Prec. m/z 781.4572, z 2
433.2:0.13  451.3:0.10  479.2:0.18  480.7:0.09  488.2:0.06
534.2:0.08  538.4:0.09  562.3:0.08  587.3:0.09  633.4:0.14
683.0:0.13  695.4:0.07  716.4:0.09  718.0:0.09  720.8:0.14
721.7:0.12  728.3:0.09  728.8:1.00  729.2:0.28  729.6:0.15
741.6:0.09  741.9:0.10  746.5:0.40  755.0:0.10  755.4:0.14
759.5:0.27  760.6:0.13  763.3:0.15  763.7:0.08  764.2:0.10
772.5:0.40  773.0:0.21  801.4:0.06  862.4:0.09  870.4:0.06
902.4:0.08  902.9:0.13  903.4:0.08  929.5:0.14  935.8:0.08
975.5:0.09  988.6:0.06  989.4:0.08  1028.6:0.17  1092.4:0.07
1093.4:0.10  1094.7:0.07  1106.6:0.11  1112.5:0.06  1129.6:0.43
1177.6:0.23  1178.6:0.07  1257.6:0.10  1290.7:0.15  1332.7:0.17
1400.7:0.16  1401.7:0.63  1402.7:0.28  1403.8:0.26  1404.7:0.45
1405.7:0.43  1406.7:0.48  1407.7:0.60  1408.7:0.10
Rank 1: (tmtpro)-QTVQTLMALPR (99%)
Modifications: a TMTpro tag on the N-terminus
Share of listed intensity explained: 21%
Bonds covered: 9 of 10
Protein's organism: Streptomyces formicae
Residues the ladder does not order: P10-R11
Fragment matches: 1129.6 = y10, 772.5 = precursor-H2O²⁺, 1177.6 = b8, 1028.6 = y9, 1290.7 = b9, 929.5 = y8, 633.4 = b3, 433.2 = b1, 1106.6 = b7, 975.5 = b6, 587.3 = y5, 862.4 = b5, 534.2 = b2, 1178.6 = b8 iso1, 801.4 = y7, 1112.5 = y10-NH3

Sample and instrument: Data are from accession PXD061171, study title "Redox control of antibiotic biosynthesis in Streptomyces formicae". The sample material stems from Streptomyces formicae. Proteolysis was carried out with trypsin. MS/MS on Orbitrap Eclipse, fragmentation by CID. Fragments were measured at unit resolution, so match them within 0.5 m/z.